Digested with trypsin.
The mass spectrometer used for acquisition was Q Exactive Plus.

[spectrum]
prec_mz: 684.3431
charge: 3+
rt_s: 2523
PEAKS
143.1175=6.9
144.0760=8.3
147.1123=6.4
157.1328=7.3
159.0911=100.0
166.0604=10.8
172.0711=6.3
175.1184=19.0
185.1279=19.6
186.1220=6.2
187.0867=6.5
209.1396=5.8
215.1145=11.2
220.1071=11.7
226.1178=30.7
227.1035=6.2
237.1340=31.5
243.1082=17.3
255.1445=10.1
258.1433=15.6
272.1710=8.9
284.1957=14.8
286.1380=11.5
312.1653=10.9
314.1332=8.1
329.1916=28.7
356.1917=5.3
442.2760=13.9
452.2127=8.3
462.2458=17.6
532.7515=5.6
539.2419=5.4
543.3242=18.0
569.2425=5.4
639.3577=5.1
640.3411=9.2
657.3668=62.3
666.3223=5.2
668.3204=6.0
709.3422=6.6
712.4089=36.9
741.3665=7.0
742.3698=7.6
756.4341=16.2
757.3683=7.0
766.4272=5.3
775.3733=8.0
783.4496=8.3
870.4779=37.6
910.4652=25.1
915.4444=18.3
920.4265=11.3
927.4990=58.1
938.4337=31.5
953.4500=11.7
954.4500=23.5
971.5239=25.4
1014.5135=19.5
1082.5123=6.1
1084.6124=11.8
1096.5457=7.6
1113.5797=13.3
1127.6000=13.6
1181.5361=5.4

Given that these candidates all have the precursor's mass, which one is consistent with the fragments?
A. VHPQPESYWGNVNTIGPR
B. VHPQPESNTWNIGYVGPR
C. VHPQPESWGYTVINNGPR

A: VHPQPESYWGNVNTIGPR. b and y ions matched: 15 for A, 6 for B and 8 for C.

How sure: secure
Ion assignments: 144.0760 = int GN-CO, 159.0911 = immonium W, 172.0711 = int GN, 175.1184 = y1, 209.1396 = a2, 226.1178 = int PQ, 227.1035 = int PE, 237.1340 = b2, 255.1445 = y2-NH3, 272.1710 = y2, 312.1653 = y3-NH3, 314.1332 = int PES, 329.1916 = y3, 442.2760 = y4, 452.2127 = int PQPE, 462.2458 = b4, 539.2419 = int PQPES, 543.3242 = y5, 639.3577 = y6-H2O, 640.3411 = y6-NH3, 657.3668 = y6, 756.4341 = y7, 757.3683 = b7-H2O, 775.3733 = b7, 870.4779 = y8, 910.4652 = y9-NH3, 920.4265 = b8-H2O, 927.4990 = y9, 938.4337 = b8, 1096.5457 = y10-NH3, 1113.5797 = y10, 1181.5361 = b10